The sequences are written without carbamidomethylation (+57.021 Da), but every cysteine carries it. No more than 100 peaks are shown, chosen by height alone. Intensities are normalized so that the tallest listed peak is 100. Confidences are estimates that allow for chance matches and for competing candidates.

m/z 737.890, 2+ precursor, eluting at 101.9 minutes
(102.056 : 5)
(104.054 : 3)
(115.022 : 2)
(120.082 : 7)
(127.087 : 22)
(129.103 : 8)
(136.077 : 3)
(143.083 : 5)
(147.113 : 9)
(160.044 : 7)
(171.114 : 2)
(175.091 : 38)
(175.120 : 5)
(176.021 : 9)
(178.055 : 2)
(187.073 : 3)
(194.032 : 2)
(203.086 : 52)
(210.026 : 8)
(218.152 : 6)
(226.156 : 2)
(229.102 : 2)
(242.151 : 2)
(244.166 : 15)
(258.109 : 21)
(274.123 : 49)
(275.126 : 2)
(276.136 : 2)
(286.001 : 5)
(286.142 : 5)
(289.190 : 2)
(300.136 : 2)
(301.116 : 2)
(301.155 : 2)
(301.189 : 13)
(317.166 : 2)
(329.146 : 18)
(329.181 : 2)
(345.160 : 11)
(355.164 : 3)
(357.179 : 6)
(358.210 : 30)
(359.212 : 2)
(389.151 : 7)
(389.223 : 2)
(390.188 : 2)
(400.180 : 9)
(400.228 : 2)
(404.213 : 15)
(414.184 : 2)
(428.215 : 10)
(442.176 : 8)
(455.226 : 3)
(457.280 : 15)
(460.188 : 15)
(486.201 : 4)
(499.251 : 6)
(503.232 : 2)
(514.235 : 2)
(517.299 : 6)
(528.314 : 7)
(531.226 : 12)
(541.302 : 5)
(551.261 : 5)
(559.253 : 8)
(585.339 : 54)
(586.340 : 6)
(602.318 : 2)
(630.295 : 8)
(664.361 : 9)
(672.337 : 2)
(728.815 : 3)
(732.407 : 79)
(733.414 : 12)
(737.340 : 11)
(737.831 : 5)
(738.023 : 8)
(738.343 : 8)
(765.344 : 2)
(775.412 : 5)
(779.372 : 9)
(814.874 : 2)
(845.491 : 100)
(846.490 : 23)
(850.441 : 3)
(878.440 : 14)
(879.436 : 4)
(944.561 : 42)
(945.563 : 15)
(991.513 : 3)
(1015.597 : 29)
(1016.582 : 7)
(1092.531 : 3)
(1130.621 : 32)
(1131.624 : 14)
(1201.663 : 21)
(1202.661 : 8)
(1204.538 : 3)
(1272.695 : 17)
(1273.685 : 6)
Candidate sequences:
1) AMAADAVLFGAVGGPK, confident
Modified residues: none | Calculated monoisotopic mass: 1473.7650 Da | Intensity explained: 75% | Cleavages seen: 14 of 15 | Residues the ladder does not order: A1-M2
Peaks accounted for: 147.113 (y1), 244.166 (y2), 301.189 (y3), 358.210 (y4), 457.280 (y5), 528.314 (y6), 585.339 (y7), 732.407 (y8), 845.491 (y9), 944.561 (y10), 1015.597 (y11), 1130.621 (y12), 1201.663 (y13), 1272.695 (y14), 203.086 (b2), 274.123 (b3), 345.160 (b4), 460.188 (b5), 531.226 (b6), 630.295 (b7), 129.103 (y1-H2O), 226.156 (y2-H2O), 442.176 (b5-H2O), 175.091 (a2), 317.166 (a4), 503.232 (a6), 143.083 (int AA), 171.114 (int AV), 187.073 (int AD), 258.109 (int AAD), 276.136 (int FGA), 286.142 (int DAV), 329.146 (int AADA), 357.179 (int ADAV), 389.151 (int MAAD), 389.223 (int LFGA), 104.054 (immonium M), 120.082 (immonium F), 275.126 (b3 13C), 359.212 (y4 13C), 586.340 (y7 13C), 733.414 (y8 13C), 846.490 (y9 13C), 945.563 (y10 13C), 1131.624 (y12 13C), 1202.661 (y13 13C)

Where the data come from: Proteolytic enzyme: trypsin. Instrument of acquisition: Q Exactive.